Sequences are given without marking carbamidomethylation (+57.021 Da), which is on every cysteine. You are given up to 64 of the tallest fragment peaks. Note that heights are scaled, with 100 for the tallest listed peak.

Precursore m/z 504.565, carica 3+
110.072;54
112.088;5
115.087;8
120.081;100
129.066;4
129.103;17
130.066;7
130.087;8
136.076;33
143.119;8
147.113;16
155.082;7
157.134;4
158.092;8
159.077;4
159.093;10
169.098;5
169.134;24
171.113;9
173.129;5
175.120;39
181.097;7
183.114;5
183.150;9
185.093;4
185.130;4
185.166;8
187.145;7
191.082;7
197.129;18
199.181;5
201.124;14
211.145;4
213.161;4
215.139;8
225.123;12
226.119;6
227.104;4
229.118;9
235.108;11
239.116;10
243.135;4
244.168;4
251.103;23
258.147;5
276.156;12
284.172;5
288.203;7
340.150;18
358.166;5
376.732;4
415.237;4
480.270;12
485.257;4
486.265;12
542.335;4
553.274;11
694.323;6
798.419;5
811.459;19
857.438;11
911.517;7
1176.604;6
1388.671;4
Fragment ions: 147.113 y(1)+ +K | 284.172 y(2)+ +H | 553.274 y(5)+ +GPD | 129.103 y(1)-H2O+ | 130.087 y(1)-NH3+ | 251.103 a(2)+ | 110.072 imm(H) | 120.081 imm(F) | 136.076 imm(Y)
Shortlist:
1) DYDFGFTIGPDHK | 90%
Mods: none; Chemical formula: C70H94N16O22; Explained intensity: 37%; Bond coverage: 3 of 12; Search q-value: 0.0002; From protein: L,D-transpeptidase LppS (lppS2, A0ABY3YUX6); Order taken from the database: D1-I8, G9-D11

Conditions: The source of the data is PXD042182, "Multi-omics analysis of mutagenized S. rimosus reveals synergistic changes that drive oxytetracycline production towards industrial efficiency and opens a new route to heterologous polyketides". The sample derives from Streptomyces rimosus subsp. rimosus. Recorded for this sample: material: cells. Digested with trypsin. For these measurements the instrument was Q Exactive HF. Where isotope peaks gave a fragment's charge, it was converted to its singly charged m/z.